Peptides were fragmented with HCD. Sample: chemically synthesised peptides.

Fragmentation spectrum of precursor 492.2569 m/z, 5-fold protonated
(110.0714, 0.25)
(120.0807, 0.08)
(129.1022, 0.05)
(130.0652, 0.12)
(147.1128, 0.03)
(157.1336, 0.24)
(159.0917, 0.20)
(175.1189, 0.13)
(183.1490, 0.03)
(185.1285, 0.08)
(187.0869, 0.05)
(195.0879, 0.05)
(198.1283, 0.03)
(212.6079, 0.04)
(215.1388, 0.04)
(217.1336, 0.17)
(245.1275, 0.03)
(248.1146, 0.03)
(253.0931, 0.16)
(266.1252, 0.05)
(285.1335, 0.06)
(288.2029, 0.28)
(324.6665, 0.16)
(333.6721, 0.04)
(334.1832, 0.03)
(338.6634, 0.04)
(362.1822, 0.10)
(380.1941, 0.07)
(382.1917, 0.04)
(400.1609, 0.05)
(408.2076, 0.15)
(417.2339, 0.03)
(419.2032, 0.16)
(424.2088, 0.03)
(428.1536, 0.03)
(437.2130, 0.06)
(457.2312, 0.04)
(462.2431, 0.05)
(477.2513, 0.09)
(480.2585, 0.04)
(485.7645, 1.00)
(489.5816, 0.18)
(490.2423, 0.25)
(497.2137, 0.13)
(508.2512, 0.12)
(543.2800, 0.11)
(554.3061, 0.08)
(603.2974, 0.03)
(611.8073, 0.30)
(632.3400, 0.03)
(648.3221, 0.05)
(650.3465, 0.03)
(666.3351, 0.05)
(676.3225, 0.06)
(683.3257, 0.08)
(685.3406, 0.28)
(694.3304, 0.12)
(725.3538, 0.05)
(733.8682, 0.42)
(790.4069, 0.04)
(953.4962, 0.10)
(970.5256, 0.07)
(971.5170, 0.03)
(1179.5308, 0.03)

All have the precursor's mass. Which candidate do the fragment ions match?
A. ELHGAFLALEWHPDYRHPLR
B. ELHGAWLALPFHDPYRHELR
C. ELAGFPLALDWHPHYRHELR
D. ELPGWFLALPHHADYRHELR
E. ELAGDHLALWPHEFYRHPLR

Answer: B
Ion types: b and y; matched: 5 for A, 17 for B, 3 for C, 3 for D and 2 for E.

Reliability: near certain
Assignments:
110.0714 Imm-H
120.0807 Imm-F
157.1336 internal-LA-CO
159.0917 Imm-W
175.1189 y1+
185.1285 internal-LA
195.0879 internal-HG
215.1388 a2+
217.1336 internal-PF-CO
245.1275 internal-PF
253.0931 internal-HD
266.1252 internal-HGA
285.1335 internal-FH
288.2029 y2+
338.6634 b6-H2O++
362.1822 b3-H2O+
380.1941 b3+
400.1609 internal-FHD
408.2076 y9+++
419.2032 b4-H2O+
437.2130 b4+
457.2312 y10+++
477.2513 y7-NH3++
480.2585 a5+
485.7645 y7++
489.5816 y11+++
490.2423 b5-H2O+
497.2137 internal-PFHD
508.2512 b5+
543.2800 y8++
554.3061 y4+
603.2974 y9-NH3++
611.8073 y9++
666.3351 a6+
676.3225 b6-H2O+
683.3257 internal-PYRHE
685.3406 y10++
694.3304 b6+
725.3538 y11-NH3++
733.8682 y11++
790.4069 y12++
953.4962 y7-NH3+
970.5256 y7+